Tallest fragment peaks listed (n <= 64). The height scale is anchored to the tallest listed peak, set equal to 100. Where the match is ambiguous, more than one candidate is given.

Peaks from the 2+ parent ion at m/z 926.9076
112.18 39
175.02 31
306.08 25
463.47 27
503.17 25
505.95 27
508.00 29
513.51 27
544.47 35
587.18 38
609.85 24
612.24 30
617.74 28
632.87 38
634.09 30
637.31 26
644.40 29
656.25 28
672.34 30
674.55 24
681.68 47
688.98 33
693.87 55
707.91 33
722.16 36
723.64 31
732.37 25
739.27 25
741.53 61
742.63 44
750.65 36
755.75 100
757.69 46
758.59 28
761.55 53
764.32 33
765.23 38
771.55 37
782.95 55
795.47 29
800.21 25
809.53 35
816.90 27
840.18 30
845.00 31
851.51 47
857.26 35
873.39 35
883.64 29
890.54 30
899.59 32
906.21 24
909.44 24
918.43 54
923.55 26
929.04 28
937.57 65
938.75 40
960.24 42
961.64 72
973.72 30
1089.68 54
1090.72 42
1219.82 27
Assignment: SSDTDEEKAEEIQESR [0.99]
Chemical formula: C72H117N21O36; Monoisotopic mass: 1851.7970 Da; Error: +2.0 ppm; Share of listed intensity explained: 18%; Backbone bonds with an ion: 7 of 15; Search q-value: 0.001; From protein: Photosystem reaction center subunit H (BK022_23265, A0A1S1P1D8); Neutral mass: 1851.801 Da
Fragment matches:
ion	m/z
y6	761.55
y7	890.54
y8	961.64
y9	1089.68
y10^2	609.85
y11^2	674.55
y15^2	883.64
b7	764.32
b2 or y1	175.02
y14^2 or b15^2	840.18
y9 13C	1090.72

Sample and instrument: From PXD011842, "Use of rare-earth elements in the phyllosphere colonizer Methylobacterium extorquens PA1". Sample origin: Methylorubrum extorquens PA1. Peptides were produced with trypsin as the protease. Spectra were acquired by HCD fragmentation; the instrument was Orbitrap Fusion. Fragments were measured at unit resolution, so match them within 0.5 m/z.